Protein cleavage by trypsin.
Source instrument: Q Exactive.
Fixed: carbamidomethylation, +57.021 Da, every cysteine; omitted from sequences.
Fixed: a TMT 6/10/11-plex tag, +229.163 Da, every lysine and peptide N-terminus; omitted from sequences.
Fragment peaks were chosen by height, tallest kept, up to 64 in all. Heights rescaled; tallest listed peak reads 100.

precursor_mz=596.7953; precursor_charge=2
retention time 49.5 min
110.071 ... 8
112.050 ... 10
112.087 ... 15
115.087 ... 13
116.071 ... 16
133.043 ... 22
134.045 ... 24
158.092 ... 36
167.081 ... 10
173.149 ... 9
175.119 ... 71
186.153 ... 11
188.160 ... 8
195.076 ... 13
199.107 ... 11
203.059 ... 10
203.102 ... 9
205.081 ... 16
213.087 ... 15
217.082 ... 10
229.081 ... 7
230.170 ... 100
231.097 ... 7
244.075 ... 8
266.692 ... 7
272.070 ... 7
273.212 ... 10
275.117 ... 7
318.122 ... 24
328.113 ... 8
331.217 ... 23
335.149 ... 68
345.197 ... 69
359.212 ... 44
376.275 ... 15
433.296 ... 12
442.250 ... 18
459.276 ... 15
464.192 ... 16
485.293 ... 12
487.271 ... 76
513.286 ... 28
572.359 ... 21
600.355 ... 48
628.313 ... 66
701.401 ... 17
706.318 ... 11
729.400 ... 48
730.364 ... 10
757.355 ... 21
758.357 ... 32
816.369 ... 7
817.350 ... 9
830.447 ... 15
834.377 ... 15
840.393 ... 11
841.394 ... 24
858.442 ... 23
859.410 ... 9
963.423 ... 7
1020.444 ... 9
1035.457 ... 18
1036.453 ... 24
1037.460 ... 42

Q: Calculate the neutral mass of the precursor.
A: Computed: 1191.576 Da. Method: (m/z − 1.00728) × 2.

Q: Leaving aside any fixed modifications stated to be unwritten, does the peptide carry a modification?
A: No.

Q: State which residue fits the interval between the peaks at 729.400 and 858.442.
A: Difference 129.042, in line with glutamate (E) (residue mass 129.043).

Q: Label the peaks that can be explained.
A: 112.087 = R-17 immonium | 133.043 = C(cam) immonium | 158.092 = y1-17 | 175.119 = y1 | 230.170 = intact tag | 318.122 = y2-17 | 331.217 = a1 | 335.149 = y2 | 359.212 = b1 | 459.276 = a2 | 464.192 = y3 | 487.271 = b2 | 572.359 = a3 | 600.355 = b3 | 701.401 = a4 | 706.318 = y5 | 729.400 = b4 | 816.369 = y6-18 | 817.350 = y6-17 | 830.447 = a5 | 834.377 = y6 | 858.442 = b5

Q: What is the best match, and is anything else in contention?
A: EQLEECR
Confidence in the match: 99%
Also possible: none